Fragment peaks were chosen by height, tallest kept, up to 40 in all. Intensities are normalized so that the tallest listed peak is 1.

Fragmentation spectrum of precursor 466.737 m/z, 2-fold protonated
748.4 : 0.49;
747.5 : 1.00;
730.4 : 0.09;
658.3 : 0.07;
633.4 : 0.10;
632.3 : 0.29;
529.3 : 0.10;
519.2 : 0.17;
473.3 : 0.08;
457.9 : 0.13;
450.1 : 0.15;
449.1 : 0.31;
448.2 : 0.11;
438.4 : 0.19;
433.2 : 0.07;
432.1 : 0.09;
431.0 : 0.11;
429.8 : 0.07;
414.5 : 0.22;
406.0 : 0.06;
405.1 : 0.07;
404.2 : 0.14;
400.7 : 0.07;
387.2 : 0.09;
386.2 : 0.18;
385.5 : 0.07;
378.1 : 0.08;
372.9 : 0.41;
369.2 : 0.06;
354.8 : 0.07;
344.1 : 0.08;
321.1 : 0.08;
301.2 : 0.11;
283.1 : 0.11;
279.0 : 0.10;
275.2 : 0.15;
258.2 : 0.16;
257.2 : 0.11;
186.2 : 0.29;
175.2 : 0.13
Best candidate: GKDLDEQK
Chance of being right: 99%
Modified residues: none
Elemental formula: C38H65N11O16
Calculated monoisotopic mass: 931.4611 Da
Explained intensity: 60%
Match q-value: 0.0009
Measured neutral mass: 931.459 Da
Residues the ladder does not order: Q7-K8
Peak assignments: b2 186.2, y2-H2O 257.2, y2-NH3 258.2, y2 275.2, b3-H2O 283.1, b3 301.2, y3-H2O 386.2, y3 404.2, y7 2+ 438.4, p-H2O 2+ 457.9, y4 519.2, b5 529.3, y5 632.3, y5 M+1 633.4, b6 658.3, y6-NH3 730.4, y6 747.5, y6 M+1 748.4

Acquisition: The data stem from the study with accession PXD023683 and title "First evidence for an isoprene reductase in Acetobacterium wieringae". Sample conditions: organism: enrichment culture (Acetobacterium wieringae and Comamonas sp.); material: cells; medium: H2/bicarbonate minimal medium; treatment: no isoprene; time: 10 days. Protease used: trypsin. Spectra from Orbitrap Fusion Lumos, fragmentation method HCD. Fragment m/z values are accurate only to about 0.5.